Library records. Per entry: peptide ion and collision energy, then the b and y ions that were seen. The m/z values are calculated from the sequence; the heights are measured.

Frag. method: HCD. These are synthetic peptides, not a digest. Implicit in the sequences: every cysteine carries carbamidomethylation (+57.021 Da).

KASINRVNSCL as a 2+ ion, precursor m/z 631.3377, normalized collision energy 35
132.102 7 <y1+> / 200.139 36 <b2+> / 287.171 9 <b3+> / 292.133 42 <y2+> / 335.703 3 <b6++> /
379.165 10 <y3+> / 385.238 2 <b7++> / 400.255 6 <b4+> / 442.259 10 <b8++> / 485.775 12 <b9++> /
493.208 4 <y4+> / 514.298 1 <b5+> / 565.790 25 <b10++> / 592.276 2 <y5+> / 670.399 11 <b6+> /
748.377 8 <y6+> / 769.468 8 <b7+> / 862.420 36 <y7+> / 883.511 14 <b8+> / 970.543 7 <b9+> /
975.504 21 <y8+> / 1062.536 100 <y9+> / 1130.573 1 <b10+> / 1133.573 83 <y10+>

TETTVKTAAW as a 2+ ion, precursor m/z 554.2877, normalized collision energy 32
205.097 76 <y1+> / 231.098 100 <b2+> / 276.134 23 <y2+> / 332.145 12 <b3+> / 433.193 5 <b4+> /
448.219 5 <y4+> / 532.261 3 <b5+> / 576.314 40 <y5+> / 675.382 30 <y6+> / 761.404 6 <b7+> /
776.430 25 <y7+> / 832.441 9 <b8+> / 877.478 59 <y8+> / 903.478 15 <b9+>

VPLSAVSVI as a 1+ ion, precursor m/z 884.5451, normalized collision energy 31
197.128 17 <b2+> / 231.170 3 <y2+> / 310.213 13 <b3+> / 318.202 4 <y3+> / 397.245 13 <b4+> /
468.282 100 <b5+> / 567.350 43 <b6+> / 654.382 22 <b7+> / 753.451 7 <b8+> / 785.477 7 <y8+>

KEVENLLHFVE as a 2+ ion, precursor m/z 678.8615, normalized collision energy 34
148.060 9 <y1+> / 247.129 3 <y2+> / 258.145 7 <b2+> / 357.213 6 <b3+> / 394.197 4 <y3+> /
482.267 100 <b8++> / 486.256 3 <b4+> / 531.256 23 <y4+> / 555.801 36 <b9++> / 600.299 3 <b5+> /
605.335 10 <b10++> / 644.340 4 <y5+> / 713.383 9 <b6+> / 757.424 2 <y6+> / 826.467 38 <b7+> /
871.467 3 <y7+> / 963.526 15 <b8+> / 1000.510 4 <y8+> / 1099.578 7 <y9+> / 1110.594 3 <b9+> /
1209.663 1 <b10+> / 1228.621 4 <y10+>

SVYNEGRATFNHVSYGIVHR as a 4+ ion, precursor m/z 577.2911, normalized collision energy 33
175.119 24 <y1+> / 187.108 27 <b2+> / 312.178 19 <y2+> / 350.171 3 <b3+> / 411.246 7 <y3+> /
534.291 10 <y9++> / 571.969 10 <y15+++> / 581.352 16 <y5+> / 652.998 13 <y17+++> / 688.821 11 <b12++> /
707.352 92 <y18+++> / 740.375 14 <y19+++> / 744.415 23 <y6+> / 831.447 100 <y7+> / 930.516 19 <y8+>

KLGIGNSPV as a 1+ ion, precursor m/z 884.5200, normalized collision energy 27
215.139 14 <y2+> / 302.171 5 <y3+> / 412.292 20 <b4+> / 469.313 11 <b5+> / 583.356 18 <b6+> /
586.320 9 <y6+> / 643.341 25 <y7+> / 670.388 100 <b7+> / 756.425 19 <y8+> / 767.441 5 <b8+>

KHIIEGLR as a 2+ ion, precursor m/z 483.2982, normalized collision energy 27
175.119 2 <y1+> / 266.161 9 <b2+> / 288.203 1 <y2+> / 345.224 4 <y3+> / 379.245 5 <b3+> /
419.251 100 <y7++> / 492.329 1 <b4+> / 587.351 22 <y5+> / 621.372 1 <b5+> / 700.435 36 <y6+> /
791.477 1 <b7+> / 837.494 13 <y7+>

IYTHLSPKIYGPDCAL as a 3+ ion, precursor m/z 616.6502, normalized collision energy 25
132.102 76 <y1+> / 203.139 31 <y2+> / 277.155 7 <b2+> / 363.170 2 <y3+> / 378.202 1 <b3+> /
515.261 8 <b4+> / 527.308 5 <b9++> / 575.249 2 <y5+> / 608.840 9 <b10++> / 628.345 19 <b5+> /
632.271 9 <y6+> / 637.351 7 <b11++> / 715.377 37 <b6+> / 743.390 57 <b13++> / 786.398 5 <y14++> /
823.406 65 <b14++> / 858.924 100 <b15++> / 867.930 3 <y15++> / 940.525 3 <b8+> / 1053.609 4 <b9+>

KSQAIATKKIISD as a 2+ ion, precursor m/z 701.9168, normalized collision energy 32
134.045 3 <y1+> / 216.134 5 <b2+> / 221.077 17 <y2+> / 334.161 10 <y3+> / 344.193 5 <b3+> /
415.230 9 <b4+> / 478.798 27 <b9++> / 528.314 20 <b5+> / 535.340 63 <b10++> / 575.340 9 <y5+> /
591.882 100 <b11++> / 594.353 11 <y11++> / 599.351 12 <b6+> / 635.398 31 <b12++> / 637.869 18 <y12++> /
700.399 7 <b7+> / 703.435 6 <y6+> / 804.483 9 <y7+> / 828.494 19 <b8+> / 875.520 22 <y8+> /
956.589 12 <b9+> / 988.604 11 <y9+> / 1059.641 9 <y10+> / 1069.673 14 <b10+> / 1187.699 3 <y11+> /
1274.731 5 <y12+>

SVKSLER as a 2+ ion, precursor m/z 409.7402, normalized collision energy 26
175.119 12 <y1+> / 187.108 19 <b2+> / 304.162 3 <y2+> / 315.203 1 <b3+> / 316.690 74 <y5++> /
322.684 1 <b6++> / 366.224 10 <y6++> / 402.235 3 <b4+> / 417.246 11 <y3+> / 504.278 85 <y4+> /
632.373 100 <y5+> / 644.361 2 <b6+> / 731.441 1 <y6+>

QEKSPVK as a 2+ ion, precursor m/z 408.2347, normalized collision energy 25
147.113 100 <y1+> / 246.181 5 <y2+> / 258.108 5 <b2+> / 279.684 11 <y5++> / 285.648 3 <b5++> /
335.182 7 <b6++> / 343.234 22 <y3+> / 386.203 2 <b3+> / 430.266 25 <y4+> / 473.235 1 <b4+> /
558.361 26 <y5+> / 669.357 21 <b6+>

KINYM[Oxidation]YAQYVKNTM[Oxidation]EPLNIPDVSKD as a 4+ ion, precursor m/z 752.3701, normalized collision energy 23
134.045 4 <y1+> / 262.140 4 <y2+> / 330.664 35 <y6++> / 349.172 6 <y3+> / 387.206 4 <y7++> /
415.199 5 <b6++> / 448.240 5 <y4+> / 450.718 7 <b7++> / 514.747 5 <b8++> / 549.295 24 <y10++> /
563.267 5 <y5+> / 637.299 11 <b15+++> / 645.813 3 <b10++> / 660.320 100 <y6+> / 660.331 100 <y17+++> /
666.328 5 <b5+> / 669.650 11 <b16+++> / 707.345 6 <b17+++> / 773.404 7 <y7+> / 783.054 62 <b19+++> /
817.406 6 <b13++> / 829.391 6 <b6+> / 887.447 27 <y8+> / 890.923 10 <b14++> / 900.428 8 <b7+> /
955.445 63 <b15++> / 989.993 5 <y17++> / 1028.487 8 <b8+> / 1060.513 12 <b17++> / 1097.584 6 <y10+> /
1117.535 25 <b18++> / 1174.077 12 <b19++>

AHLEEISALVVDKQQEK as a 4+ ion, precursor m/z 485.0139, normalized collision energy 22
147.113 3 <y1+> / 209.103 2 <b2+> / 290.640 1 <b5++> / 322.187 1 <b3+> / 325.182 1 <y8+++> /
347.182 1 <b6++> / 362.877 2 <y9+++> / 386.556 2 <y10+++> / 390.698 9 <b7++> / 415.566 13 <y11+++> /
437.735 9 <y7++> / 451.230 4 <b4+> / 453.261 3 <y12+++> / 487.269 28 <y8++> / 543.811 32 <y9++> /
579.330 42 <y10++> / 580.273 54 <b5+> / 622.670 3 <y16+++> / 622.846 100 <y11++> / 679.388 6 <y12++> /
693.357 17 <b6+> / 775.394 1 <y6+> / 780.389 1 <b7+> / 851.426 5 <b8+>